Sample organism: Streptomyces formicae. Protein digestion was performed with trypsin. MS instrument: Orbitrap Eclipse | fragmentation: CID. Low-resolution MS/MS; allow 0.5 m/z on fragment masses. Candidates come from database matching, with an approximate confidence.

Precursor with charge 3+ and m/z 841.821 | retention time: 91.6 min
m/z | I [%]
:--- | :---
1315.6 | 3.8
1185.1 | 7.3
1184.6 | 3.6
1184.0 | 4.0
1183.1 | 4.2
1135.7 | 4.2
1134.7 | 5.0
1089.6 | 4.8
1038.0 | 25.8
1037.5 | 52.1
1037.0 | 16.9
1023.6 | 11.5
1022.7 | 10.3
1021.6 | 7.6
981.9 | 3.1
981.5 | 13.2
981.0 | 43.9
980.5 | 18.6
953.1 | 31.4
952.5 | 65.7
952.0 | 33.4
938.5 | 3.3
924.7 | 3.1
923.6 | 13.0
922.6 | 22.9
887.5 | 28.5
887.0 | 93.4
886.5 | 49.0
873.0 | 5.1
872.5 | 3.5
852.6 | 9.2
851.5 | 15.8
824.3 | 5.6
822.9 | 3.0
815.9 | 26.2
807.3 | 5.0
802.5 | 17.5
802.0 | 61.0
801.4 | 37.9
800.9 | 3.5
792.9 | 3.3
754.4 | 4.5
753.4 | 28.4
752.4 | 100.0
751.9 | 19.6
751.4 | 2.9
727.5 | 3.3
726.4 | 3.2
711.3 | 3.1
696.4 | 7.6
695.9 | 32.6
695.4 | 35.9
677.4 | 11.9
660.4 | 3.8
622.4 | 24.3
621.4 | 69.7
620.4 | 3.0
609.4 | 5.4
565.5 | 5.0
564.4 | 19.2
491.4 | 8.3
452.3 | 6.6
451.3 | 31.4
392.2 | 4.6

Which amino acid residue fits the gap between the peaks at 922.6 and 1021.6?
Observed difference: 99.0. Matching residue: valine (V). Residue mass: 99.1.

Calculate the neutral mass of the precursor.
From (m/z − 1.00728) × 3 we get 2522.441 Da.

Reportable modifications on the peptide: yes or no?
Yes, list a TMTpro tag on the N-terminus and a TMTpro tag on K19.

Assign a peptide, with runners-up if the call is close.
(+304.21)-REEIASVGAGDIVAVMGLK(+304.21)
Certainty: 99%
Other candidates: none in contention

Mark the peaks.
451.3 -> y1, 564.4 -> y2, 621.4 -> y3, 752.4 -> y4, 851.5 -> y5, 922.6 -> y6, 1021.6 -> y7, 1134.7 -> y8, 1089.6 -> b7, 609.4 -> b9 2+, 695.4 -> b11 2+, 751.9 -> b12 2+, 801.4 -> b13 2+, 887.0 -> b15 2+, 952.5 -> b16 2+, 981.0 -> b17 2+, 1037.5 -> b18 2+, 565.5 -> y2 13C, 622.4 -> y3 13C, 753.4 -> y4 13C, 852.6 -> y5 13C, 923.6 -> y6 13C, 1135.7 -> y8 13C

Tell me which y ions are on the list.
y1, y2, y3, y4, y5, y6, y7 and y8.